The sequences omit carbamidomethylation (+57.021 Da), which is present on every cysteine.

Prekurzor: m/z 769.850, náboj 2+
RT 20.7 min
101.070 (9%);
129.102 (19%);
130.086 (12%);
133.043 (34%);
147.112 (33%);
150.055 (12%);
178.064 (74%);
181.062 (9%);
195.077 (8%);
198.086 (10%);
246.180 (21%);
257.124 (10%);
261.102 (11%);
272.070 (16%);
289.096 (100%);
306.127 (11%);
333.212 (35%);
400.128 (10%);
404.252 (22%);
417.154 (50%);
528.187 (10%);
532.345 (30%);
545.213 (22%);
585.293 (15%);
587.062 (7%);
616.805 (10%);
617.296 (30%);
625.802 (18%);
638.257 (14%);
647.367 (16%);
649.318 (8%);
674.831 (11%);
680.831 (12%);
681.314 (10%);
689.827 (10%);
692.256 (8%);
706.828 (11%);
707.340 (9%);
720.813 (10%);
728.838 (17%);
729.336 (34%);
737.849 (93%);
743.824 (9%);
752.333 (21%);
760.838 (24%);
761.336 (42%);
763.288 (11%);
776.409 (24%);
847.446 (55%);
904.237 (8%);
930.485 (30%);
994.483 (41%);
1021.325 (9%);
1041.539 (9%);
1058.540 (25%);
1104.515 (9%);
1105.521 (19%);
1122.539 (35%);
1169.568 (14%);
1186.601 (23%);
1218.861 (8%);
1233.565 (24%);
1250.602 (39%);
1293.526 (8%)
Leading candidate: CQQQM(+15.99)AEDKASVK
ID confidence: 0.99
Alternatives: -
Modifications: oxidation on M5 | Formula: C60H103N19O24S2 | Monoisotopic mass: 1537.6865 Da | Share of listed intensity explained: 77% | Source protein: NF-kappa-B essential modulator (IKBKG, Q9Y6K9) | Residues: 131-143 | Organism: Homo sapiens | Order not shown by the fragments: none
Ions assigned: {"101.07": "Q immonium", "129.10": "y1-H2O", "130.09": "y1-NH3", "133.04": "a1", "147.11": "y1", "246.18": "y2", "257.12": "int. QQ", "261.10": "a2", "272.07": "b2-NH3", "289.10": "b2", "333.21": "y3", "400.13": "b3-NH3", "404.25": "y4", "417.15": "b3", "528.19": "b4-NH3", "532.35": "y5", "545.21": "b4", "616.81": "y11-H2O(2+)", "617.30": "y11-NH3(2+)", "625.80": "y11(2+)", "638.26": "b11-H2O(2+)", "647.37": "y6", "680.83": "y12-H2O(2+)", "681.31": "y12-NH3(2+)", "689.83": "y12(2+)", "692.26": "b5", "737.85": "precursor-CH4SO(2+)", "760.84": "precursor-H2O(2+)", "761.34": "precursor-NH3(2+)", "763.29": "b6", "776.41": "y7", "847.45": "y8", "930.49": "y9-CH4SO", "994.48": "y9", "1058.54": "y10-CH4SO", "1104.52": "y10-H2O", "1105.52": "y10-NH3", "1122.54": "y10", "1186.60": "y11-CH4SO", "1233.57": "y11-NH3", "1250.60": "y11", "1293.53": "b11"}

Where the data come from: The sample comes from Homo sapiens. Digestion of the proteins employed trypsin. Fragmentation: HCD.